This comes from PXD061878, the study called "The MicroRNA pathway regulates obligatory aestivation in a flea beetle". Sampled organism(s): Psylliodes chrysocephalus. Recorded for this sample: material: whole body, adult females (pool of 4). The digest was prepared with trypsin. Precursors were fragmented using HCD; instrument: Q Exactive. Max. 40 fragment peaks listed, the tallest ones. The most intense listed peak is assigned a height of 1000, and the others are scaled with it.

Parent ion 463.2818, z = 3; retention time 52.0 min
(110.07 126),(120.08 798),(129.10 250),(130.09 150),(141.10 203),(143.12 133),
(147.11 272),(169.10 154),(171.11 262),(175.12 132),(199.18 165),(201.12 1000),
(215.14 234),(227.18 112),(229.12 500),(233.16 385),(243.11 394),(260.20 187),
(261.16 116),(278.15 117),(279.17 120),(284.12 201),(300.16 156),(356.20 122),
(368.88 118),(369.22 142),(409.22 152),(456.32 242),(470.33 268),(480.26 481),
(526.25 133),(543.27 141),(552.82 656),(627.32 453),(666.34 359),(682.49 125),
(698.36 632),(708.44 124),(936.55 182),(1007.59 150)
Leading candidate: IGLPADLTHPLLK 0.99
Elemental formula: C65H110N16O17 | Calculated monoisotopic mass: 1386.8235 Da | Explained intensity: 32% | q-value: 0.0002 | Protein's organism: Psylliodes chrysocephalus
Marked peaks:
(110.07 126) "Imm-H",(120.08 798) "none",(129.10 250) "y1-18",(130.09 150) "y1-17",(141.10 203) "none",(143.12 133) "a2",
(147.11 272) "y1",(169.10 154) "none",(171.11 262) "b2",(175.12 132) "none",(199.18 165) "none",(201.12 1000) "none",
(215.14 234) "none",(227.18 112) "none",(229.12 500) "none",(233.16 385) "none",(243.11 394) "none",(260.20 187) "y2",
(261.16 116) "none",(278.15 117) "none",(279.17 120) "none",(284.12 201) "internal-PAD",(300.16 156) "internal-ADL",(356.20 122) "none",
(368.88 118) "y10^3",(369.22 142) "y10^3 iso1",(409.22 152) "none",(456.32 242) "none",(470.33 268) "y4",(480.26 481) "none",
(526.25 133) "none",(543.27 141) "none",(552.82 656) "y10^2",(627.32 453) "none",(666.34 359) "none",(682.49 125) "none",
(698.36 632) "none",(708.44 124) "y6",(936.55 182) "y8",(1007.59 150) "y9"